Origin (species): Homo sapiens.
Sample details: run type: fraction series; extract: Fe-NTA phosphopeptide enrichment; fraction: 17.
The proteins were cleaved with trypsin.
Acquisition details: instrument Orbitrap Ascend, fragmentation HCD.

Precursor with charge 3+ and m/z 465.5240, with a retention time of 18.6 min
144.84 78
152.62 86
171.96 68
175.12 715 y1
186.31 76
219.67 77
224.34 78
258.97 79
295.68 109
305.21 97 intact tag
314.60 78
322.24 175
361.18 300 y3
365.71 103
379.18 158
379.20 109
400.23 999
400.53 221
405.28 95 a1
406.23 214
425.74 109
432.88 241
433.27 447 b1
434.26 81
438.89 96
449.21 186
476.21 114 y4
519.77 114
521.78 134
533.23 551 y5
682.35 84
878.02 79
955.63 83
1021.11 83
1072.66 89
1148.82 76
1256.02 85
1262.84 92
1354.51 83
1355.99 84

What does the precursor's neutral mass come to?
1393.550 Da, which is the difference m/z − 1.00728 multiplied by 3.

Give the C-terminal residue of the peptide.
It is arginine (R).

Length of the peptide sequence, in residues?
Length: 9 residues.

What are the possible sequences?
(tmtpro)-QM(ox)S(ph)DGDGER
Confidence in the match: high, 99%

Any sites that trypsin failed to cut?
Missed sites: 0.

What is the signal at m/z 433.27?
For m/z 433.27, the assignment is b1: the first residue (Q), charge 1+.